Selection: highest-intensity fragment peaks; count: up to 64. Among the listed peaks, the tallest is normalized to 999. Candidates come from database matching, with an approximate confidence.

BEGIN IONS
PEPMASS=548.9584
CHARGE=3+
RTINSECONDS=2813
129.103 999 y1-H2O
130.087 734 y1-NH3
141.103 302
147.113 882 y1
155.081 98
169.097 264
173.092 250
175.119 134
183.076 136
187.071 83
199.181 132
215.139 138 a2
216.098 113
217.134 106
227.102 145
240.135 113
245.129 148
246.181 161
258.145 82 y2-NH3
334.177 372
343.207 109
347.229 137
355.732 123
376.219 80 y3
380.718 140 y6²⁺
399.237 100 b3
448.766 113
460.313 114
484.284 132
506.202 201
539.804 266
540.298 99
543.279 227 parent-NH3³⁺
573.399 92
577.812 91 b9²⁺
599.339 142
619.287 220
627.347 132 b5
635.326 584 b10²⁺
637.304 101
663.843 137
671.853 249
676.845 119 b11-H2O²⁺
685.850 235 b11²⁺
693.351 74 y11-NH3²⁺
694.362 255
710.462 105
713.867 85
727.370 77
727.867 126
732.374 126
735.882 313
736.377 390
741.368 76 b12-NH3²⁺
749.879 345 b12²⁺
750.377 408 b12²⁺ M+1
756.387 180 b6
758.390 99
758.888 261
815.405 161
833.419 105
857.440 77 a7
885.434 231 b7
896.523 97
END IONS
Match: LERVEEELRDTQK
Conf.: 0.99
Mods: none
Elemental formula: C68H117N21O26
Theoretical neutral mass: 1643.8479 Da
Mass error: +3.3 ppm
Share of listed intensity explained: 46%
From protein: Tropomyosin isoforms a/b/d/f (lev-11, Q22866)
Neutral mass: 1643.853 Da
Residues the ladder does not order: L1-R3, V4-E5, L8-R9

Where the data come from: Species in the dataset: Caenorhabditis elegans and Homo sapiens. The protease used was trypsin. Acquisition details: instrument Q Exactive HF, fragmentation HCD.